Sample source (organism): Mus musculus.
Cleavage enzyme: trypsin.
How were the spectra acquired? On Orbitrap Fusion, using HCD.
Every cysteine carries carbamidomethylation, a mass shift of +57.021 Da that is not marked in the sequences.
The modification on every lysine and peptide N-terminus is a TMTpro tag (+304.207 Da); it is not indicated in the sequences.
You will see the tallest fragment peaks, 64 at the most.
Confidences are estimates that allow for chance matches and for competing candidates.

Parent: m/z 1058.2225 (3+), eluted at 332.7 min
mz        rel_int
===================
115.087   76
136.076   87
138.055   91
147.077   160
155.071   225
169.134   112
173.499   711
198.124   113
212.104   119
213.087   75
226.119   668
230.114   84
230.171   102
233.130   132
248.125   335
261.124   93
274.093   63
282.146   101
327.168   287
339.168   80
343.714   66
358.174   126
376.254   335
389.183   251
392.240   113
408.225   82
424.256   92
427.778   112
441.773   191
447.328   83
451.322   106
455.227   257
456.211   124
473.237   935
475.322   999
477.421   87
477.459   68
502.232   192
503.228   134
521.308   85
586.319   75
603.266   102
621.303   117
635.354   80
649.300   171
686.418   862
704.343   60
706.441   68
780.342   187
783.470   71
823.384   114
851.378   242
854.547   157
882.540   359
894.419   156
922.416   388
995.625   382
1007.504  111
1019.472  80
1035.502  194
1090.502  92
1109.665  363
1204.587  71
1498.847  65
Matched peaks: 136.076 [imm. Y], 147.077 [y1], 198.124 [internal-QP-CO], 212.104 [internal-PN], 226.119 [internal-QP], 230.114 [y2-H2O], 233.130 [internal-PY-CO], 248.125 [y2], 261.124 [internal-PY], 282.146 [internal-PPS], 327.168 [internal-PQT], 339.168 [internal-PPSG], 358.174 [y3-H2O], 376.254 [b1], 389.183 [internal-PYQ], 408.225 [internal-VPNP], 424.256 [internal-NPVI], 447.328 [a2], 455.227 [y4-H2O], 456.211 [y4-NH3], 473.237 [y4], 475.322 [b2], 502.232 [internal-PPSGY], 503.228 [internal-NPYQ], 521.308 [internal-PNPVI], 586.319 [y5], 635.354 [internal-PNPVIN], 649.300 [internal-PPSGYF], 686.418 [b4], 783.470 [b5], 854.547 [a6], 882.540 [b6], 995.625 [b7], 1109.665 [b8]
ID: AVPNPVINPYQPAPPSGYFMAAIPQTQ [fairly confident]
Formula: C141[13C]7H223N33[15N]2O40S
Calculated monoisotopic mass: 3171.6388 Da
Precursor error: +2.2 ppm
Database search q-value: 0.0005
Neutral mass: 3171.646 Da
Termini: one end was not made by the enzyme
Residues the ladder does not order: P3-N4, P9-A22, P24-Q25